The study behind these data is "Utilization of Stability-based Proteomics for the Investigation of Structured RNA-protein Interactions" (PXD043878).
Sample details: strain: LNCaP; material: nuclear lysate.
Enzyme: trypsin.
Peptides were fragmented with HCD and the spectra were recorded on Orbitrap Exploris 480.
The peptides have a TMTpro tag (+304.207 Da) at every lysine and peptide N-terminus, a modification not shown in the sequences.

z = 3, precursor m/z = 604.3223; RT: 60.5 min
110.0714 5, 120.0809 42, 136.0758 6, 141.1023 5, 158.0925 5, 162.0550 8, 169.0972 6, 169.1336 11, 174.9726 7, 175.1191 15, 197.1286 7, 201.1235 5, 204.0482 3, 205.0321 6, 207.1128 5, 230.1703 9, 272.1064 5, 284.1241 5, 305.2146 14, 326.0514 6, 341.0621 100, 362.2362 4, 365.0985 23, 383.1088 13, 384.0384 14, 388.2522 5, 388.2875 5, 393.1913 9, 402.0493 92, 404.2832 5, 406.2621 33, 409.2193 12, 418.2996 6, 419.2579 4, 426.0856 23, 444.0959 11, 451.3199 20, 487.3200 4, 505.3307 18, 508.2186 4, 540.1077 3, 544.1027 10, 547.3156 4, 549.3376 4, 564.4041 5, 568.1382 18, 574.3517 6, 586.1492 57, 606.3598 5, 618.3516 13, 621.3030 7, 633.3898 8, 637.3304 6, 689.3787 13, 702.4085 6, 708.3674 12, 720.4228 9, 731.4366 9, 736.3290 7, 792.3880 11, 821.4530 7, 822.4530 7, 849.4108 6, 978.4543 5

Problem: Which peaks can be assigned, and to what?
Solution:
175.1191 → y1 +R
393.1913 → y3 +SM
508.2186 → y4 +D
621.3030 → y5 +L
736.3290 → y6 +D
849.4108 → y7 +I
978.4543 → y8 +E
406.2621 → b1 +T
505.3307 → b2 +V
633.3898 → b3 +Q
720.4228 → b4 +S
158.0925 → y1-NH3
487.3200 → b2-H2O
702.4085 → b4-H2O
305.2146 → cleaved tag

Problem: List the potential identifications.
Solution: TVQSLEIDLDSMR - confident, 99%